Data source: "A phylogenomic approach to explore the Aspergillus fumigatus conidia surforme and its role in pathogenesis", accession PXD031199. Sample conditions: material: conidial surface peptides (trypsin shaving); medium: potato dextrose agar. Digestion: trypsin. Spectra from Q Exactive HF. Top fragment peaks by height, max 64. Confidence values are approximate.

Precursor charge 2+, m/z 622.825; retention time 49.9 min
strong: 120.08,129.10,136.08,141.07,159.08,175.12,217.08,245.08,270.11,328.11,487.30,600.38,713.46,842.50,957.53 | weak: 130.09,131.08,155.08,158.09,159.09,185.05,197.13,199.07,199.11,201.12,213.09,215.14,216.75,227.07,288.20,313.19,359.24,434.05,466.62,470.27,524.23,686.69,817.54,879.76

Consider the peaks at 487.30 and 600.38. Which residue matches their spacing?
The match is leucine or isoleucine (L/I): gap 113.08, residue mass 113.08.

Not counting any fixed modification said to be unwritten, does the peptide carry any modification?
Negative.

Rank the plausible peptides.
* ASEDEILQAIR 99%

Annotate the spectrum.
- 600.38: y5
- 175.12: y1
- 713.46: y6
- 487.30: y4
- 842.50: y7
- 957.53: y8
- 245.08: ED internal
- 141.07: b2-H2O
- 159.08: b2
- 270.11: b3-H2O
- 217.08: SE internal
- 359.24: y3
- 470.27: y4-NH3
- 131.08: a2
- 199.07: SE-H2O internal
- 313.19: LQA internal
- 288.20: y2
- 227.07: ED-H2O internal
- 158.09: y1-NH3

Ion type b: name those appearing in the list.
b2.